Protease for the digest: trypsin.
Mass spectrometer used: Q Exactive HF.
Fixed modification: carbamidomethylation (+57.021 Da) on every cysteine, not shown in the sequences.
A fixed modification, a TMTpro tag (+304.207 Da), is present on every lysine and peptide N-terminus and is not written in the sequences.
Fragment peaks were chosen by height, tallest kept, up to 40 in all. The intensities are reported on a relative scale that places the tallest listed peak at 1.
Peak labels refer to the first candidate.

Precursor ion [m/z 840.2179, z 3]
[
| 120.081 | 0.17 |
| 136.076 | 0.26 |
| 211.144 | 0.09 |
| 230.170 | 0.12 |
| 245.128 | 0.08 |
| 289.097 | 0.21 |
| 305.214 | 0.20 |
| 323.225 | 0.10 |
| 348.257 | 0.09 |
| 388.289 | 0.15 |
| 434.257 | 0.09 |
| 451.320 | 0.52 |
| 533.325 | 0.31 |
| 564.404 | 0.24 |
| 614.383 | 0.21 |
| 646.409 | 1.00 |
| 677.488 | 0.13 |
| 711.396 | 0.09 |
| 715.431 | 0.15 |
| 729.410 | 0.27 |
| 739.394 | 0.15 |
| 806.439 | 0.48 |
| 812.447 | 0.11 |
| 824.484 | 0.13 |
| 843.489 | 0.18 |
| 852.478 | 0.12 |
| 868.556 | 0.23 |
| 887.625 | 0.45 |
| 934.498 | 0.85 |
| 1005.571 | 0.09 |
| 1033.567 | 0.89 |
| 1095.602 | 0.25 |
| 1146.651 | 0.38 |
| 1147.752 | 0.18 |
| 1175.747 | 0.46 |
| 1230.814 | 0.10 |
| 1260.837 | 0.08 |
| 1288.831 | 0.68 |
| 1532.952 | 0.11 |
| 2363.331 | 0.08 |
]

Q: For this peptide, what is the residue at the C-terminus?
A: Lysine, i.e. K.

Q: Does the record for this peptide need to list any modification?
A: No, none.

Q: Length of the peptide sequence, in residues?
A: It has 14 residues.

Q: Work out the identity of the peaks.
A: 120.081: imm. F, 305.214: intact tag, 451.320: y1, 564.404: y2, 677.488: y3, 868.556: b2, 887.625: y5, 1147.752: a5, 1175.747: b5, 1230.814: y8, 1260.837: a6, 1288.831: b6, 1532.952: b8

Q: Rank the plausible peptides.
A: MKPPLIPFVPLILK
Probability: 0.99
Other contenders: none close

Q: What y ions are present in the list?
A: y1, y2, y3, y5 and y8.

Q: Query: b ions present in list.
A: b2, b5, b6 and b8.

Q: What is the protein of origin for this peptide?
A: Rap guanine nucleotide exchange factor like 1 (Rapgefl1, A0A8J8XFA0), residues 569 to 582.

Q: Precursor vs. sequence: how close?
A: Against the calculated m/z of 840.2175, the error is +0.5 ppm.